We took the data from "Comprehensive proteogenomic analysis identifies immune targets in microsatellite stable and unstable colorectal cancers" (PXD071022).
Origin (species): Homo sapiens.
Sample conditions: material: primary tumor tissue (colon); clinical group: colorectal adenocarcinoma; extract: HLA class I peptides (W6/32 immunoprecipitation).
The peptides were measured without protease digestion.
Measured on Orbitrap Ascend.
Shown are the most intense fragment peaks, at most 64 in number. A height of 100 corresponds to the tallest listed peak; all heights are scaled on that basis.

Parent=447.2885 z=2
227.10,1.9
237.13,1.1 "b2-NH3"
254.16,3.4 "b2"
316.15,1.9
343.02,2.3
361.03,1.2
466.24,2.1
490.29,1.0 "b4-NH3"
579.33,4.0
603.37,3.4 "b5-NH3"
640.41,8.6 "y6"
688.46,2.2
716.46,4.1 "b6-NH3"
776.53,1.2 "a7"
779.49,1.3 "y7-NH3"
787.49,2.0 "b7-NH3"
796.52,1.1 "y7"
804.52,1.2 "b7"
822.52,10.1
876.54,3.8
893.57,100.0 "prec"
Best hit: PRPRLLAA (prob. 0.90)
PTMs: none; Calculated mass: 892.5607 Da; Matched intensity: 81%; Backbone bonds with an ion: 3 of 7; Protein: Lactadherin (MFGE8, Q08431); Taxon: Homo sapiens; Measured neutral mass: 892.562 Da; Order not fixed by the main ion series: P3-A7